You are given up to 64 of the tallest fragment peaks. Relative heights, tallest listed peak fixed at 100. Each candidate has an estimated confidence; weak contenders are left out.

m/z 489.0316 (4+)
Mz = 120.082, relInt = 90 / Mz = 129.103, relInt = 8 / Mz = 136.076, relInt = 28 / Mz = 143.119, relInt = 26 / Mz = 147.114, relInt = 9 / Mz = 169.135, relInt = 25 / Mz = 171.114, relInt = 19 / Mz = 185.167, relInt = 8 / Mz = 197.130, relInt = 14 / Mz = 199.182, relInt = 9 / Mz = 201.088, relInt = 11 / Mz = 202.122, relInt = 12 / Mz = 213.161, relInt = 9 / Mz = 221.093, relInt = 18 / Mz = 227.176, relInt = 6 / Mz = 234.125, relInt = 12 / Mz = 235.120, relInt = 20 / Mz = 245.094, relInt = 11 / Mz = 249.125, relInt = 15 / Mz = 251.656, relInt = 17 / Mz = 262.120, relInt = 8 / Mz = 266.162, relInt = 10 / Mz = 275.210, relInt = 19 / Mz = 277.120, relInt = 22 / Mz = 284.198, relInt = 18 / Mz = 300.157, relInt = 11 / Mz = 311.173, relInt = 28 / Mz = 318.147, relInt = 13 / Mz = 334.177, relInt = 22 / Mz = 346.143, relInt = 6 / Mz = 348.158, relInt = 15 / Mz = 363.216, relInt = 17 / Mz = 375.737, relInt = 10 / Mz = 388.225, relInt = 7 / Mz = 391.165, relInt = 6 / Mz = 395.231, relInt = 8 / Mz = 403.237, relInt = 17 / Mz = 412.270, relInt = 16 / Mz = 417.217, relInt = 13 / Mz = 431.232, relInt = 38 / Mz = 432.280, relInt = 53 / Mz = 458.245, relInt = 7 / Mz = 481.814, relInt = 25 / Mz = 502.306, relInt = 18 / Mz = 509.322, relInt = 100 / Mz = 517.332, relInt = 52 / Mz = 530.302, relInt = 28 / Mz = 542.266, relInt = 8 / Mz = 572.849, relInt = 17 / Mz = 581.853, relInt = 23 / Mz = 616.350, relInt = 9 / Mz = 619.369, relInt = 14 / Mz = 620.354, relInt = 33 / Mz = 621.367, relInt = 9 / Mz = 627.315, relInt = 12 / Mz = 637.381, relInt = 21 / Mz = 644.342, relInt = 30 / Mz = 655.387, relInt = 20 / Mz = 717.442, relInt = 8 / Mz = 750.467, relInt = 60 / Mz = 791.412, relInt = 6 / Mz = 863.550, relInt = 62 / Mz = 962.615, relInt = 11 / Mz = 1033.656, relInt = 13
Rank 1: YGLPVNFQ[Deamidated]AVLLQPHKK [near certain]
Mods: deamidation on Q8; Elemental formula: C93H145N23O23; Mass error: +4.6 ppm; Explained intensity: 89%; Backbone bonds with an ion: 15 of 16; Source protein: V-type proton ATPase subunit C 2 (ATP6V1C2, Q8NEY4); Location: 355-371; Protein's organism: Homo sapiens
Peaks accounted for: 120.082 imm(F), 129.103 y1-H2O, 136.076 imm(Y), 143.119 int GL-CO, 147.114 y1, 169.135 int PV-CO, 171.114 int GL, 185.167 int VL-CO, 197.130 int PV, 199.182 int LL-CO, 201.088 int Q[Deamidated]A, 213.161 int VL, 221.093 b2, 227.176 int LL, 234.125 int NF-CO, 235.120 int PH, 249.125 int FQ[Deamidated]-CO, 262.120 int NF, 266.162 int HK, 275.210 y2, 277.120 int FQ[Deamidated], 284.198 int AVL, 300.157 int Q[Deamidated]AV, 311.173 int PVN, 334.177 b3, 348.158 int FQ[Deamidated]A, 363.216 int PHK, 375.737 y6++, 391.165 int NFQ[Deamidated], 403.237 a4, 412.270 y3, 431.232 b4, 432.280 y7++, 458.245 int PVNF, 481.814 y8++, 502.306 a5, 509.322 y4, 517.332 y9++, 530.302 b5, 581.853 y10++, 616.350 a6, 620.354 y5-NH3, 627.315 b6-NH3, 637.381 y5, 644.342 b6, 655.387 y11++, 750.467 y6, 791.412 b7, 863.550 y7, 962.615 y8, 1033.656 y9

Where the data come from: Sample from Homo sapiens. Enzymatic digestion was performed using trypsin. Note that fragmentation was by HCD.